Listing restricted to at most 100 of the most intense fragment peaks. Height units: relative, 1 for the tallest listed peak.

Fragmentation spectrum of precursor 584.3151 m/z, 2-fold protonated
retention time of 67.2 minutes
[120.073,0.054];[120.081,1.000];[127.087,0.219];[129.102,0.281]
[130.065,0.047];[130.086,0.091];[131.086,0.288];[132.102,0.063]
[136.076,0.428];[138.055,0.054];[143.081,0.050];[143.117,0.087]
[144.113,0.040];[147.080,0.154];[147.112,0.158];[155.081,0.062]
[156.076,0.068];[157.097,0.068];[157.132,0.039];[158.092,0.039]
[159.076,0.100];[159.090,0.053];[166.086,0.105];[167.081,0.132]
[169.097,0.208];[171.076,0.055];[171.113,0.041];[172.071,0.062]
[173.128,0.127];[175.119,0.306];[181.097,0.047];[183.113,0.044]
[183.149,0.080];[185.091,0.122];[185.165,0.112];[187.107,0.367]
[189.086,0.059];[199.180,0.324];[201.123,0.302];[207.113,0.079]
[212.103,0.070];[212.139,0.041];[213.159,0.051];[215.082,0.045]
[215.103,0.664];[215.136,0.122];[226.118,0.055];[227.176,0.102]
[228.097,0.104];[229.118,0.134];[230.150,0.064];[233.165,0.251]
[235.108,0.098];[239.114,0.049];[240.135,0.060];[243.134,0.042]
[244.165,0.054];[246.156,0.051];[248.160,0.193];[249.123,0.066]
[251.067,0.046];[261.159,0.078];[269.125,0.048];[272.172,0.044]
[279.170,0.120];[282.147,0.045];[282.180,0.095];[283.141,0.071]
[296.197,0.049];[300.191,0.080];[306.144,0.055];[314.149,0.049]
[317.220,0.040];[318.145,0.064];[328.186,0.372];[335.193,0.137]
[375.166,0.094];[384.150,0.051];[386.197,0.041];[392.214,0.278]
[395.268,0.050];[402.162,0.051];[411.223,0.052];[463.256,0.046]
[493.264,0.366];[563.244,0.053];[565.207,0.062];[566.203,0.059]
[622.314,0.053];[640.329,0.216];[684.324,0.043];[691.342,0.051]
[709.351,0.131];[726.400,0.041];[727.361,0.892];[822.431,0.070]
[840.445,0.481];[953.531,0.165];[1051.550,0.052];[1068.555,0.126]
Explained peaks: 120.081 imm. F, 129.102 y1-H2O, 130.086 y1-NH3, 147.112 y1, 159.076 TG internal, 171.076 ST-H2O internal, 173.128 LS-CO internal, 183.113 LS-H2O internal, 187.107 a2, 189.086 ST internal, 199.180 LL-CO internal, 201.123 LS internal, 207.113 SF-CO internal, 215.103 b2, 227.176 LL internal, 229.118 DL internal, 230.150 y2-H2O, 235.108 SF internal, 248.160 y2, 249.123 FT internal, 300.191 a3, 306.144 FTG internal, 328.186 b3, 335.193 y3, 392.214 y4, 493.264 y5, 622.314 y6-H2O, 640.329 y6, 709.351 y7-H2O, 727.361 y7, 822.431 y8-H2O, 840.445 y8, 953.531 y9, 1068.555 y10
Putative peptide: VDLLSFTGSTK [99%]
Formula: C52H86N12O18; Theoretical neutral mass: 1166.6183 Da; Error: -2.3 ppm; Matched intensity: 58%; Bonds covered: 10 of 10; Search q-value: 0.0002; Order taken from the database: none

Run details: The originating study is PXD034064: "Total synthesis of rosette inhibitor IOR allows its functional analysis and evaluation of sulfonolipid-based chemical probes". The study examines the function and protein binding partners of the bacterial sulfonolipid IOR-1A, an inhibitor of rosette formation in the choanoflagellate Salpingoeca rosetta. Synthetic photoaffinity IOR probes were applied to live cells or lysates of S. rosetta and of the bacteria Algoriphagus machipongonensis and Echinicola pacifica. After UV crosslinking, probe-bound proteins were enriched and identified by chemical proteomics. Proteins were digested with trypsin.